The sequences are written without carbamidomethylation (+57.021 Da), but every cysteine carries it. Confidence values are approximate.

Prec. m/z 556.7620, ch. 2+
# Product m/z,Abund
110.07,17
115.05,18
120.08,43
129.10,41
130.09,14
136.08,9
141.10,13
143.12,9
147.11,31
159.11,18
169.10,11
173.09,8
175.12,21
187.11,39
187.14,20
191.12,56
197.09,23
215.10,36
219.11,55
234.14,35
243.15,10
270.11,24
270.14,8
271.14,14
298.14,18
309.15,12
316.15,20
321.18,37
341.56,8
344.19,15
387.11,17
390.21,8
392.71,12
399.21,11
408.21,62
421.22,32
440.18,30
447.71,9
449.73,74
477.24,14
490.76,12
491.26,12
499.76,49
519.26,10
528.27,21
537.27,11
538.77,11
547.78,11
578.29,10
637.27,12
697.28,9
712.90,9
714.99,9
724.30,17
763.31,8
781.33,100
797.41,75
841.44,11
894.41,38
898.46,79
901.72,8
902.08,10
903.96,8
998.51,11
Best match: AFLGSCTNSR (confidence 99%)
Monoisotopic mass: 1111.5080 Da
Cleavages seen: 6 of 9
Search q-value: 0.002
Species: Phaffia rhodozyma
Precursor neutral mass: 1111.509 Da
Residues the ladder does not order: A1-F2, T7-S9
Assigned peaks:
m/z 175.12: y1
m/z 477.24: y4
m/z 637.27: y5
m/z 724.30: y6
m/z 781.33: y7
m/z 894.41: y8
m/z 447.71: y8++
m/z 219.11: b2
m/z 763.31: y7-H2O
m/z 191.12: a2
m/z 120.08: Imm-F

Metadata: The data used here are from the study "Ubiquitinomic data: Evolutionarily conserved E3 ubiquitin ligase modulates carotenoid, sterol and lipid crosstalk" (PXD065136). The sample was taken from Phaffia rhodozyma. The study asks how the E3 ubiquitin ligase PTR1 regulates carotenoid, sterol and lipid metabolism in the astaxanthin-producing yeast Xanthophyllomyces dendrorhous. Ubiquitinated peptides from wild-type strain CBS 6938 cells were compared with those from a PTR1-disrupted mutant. The proteins underwent trypsin digestion. Instrument: Q Exactive HF-X (fragmentation by HCD).